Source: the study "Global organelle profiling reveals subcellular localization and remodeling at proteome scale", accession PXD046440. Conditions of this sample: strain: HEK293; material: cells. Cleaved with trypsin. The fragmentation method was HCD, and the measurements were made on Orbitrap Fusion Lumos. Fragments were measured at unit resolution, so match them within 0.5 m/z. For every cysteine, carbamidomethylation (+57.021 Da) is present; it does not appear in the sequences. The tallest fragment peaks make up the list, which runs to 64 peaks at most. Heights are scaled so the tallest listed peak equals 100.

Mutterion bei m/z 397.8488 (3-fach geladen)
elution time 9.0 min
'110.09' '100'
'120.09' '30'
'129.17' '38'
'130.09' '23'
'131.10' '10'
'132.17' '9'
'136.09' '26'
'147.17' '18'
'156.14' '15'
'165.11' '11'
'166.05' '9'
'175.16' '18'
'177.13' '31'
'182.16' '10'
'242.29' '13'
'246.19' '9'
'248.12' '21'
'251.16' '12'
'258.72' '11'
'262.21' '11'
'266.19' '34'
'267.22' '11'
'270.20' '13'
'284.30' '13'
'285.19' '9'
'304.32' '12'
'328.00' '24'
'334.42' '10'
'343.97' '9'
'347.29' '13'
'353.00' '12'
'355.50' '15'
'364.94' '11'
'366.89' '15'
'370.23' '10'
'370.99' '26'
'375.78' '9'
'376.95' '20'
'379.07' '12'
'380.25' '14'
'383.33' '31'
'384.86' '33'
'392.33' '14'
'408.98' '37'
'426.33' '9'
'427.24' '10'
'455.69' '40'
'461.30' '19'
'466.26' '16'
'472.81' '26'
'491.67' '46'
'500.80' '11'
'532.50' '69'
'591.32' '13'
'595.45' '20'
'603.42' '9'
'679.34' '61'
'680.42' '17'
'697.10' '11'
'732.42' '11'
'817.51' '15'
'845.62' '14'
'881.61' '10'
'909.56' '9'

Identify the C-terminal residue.
The residue is arginine (R).

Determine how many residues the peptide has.
The peptide is 11 residues long.

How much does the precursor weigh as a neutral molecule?
That works out to 1190.525 Da: (m/z − 1.00728) × 3.

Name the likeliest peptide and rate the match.
SCGAHFANTAR, confident

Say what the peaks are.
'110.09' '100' immonium H
'120.09' '30' immonium F
'129.17' '38' unknown
'130.09' '23' unknown
'131.10' '10' unknown
'132.17' '9' unknown
'136.09' '26' unknown
'147.17' '18' unknown
'156.14' '15' unknown
'165.11' '11' unknown
'166.05' '9' unknown
'175.16' '18' y1
'177.13' '31' unknown
'182.16' '10' unknown
'242.29' '13' unknown
'246.19' '9' y2
'248.12' '21' b2
'251.16' '12' unknown
'258.72' '11' unknown
'262.21' '11' unknown
'266.19' '34' unknown
'267.22' '11' unknown
'270.20' '13' unknown
'284.30' '13' unknown
'285.19' '9' unknown
'304.32' '12' unknown
'328.00' '24' unknown
'334.42' '10' unknown
'343.97' '9' unknown
'347.29' '13' y3
'353.00' '12' unknown
'355.50' '15' unknown
'364.94' '11' unknown
'366.89' '15' unknown
'370.23' '10' unknown
'370.99' '26' unknown
'375.78' '9' unknown
'376.95' '20' unknown
'379.07' '12' unknown
'380.25' '14' unknown
'383.33' '31' unknown
'384.86' '33' unknown
'392.33' '14' unknown
'408.98' '37' y7^2
'426.33' '9' unknown
'427.24' '10' unknown
'455.69' '40' unknown
'461.30' '19' y4
'466.26' '16' unknown
'472.81' '26' y9^2
'491.67' '46' unknown
'500.80' '11' unknown
'532.50' '69' y5
'591.32' '13' unknown
'595.45' '20' unknown
'603.42' '9' unknown
'679.34' '61' y6
'680.42' '17' y6 iso1
'697.10' '11' unknown
'732.42' '11' unknown
'817.51' '15' unknown
'845.62' '14' unknown
'881.61' '10' unknown
'909.56' '9' unknown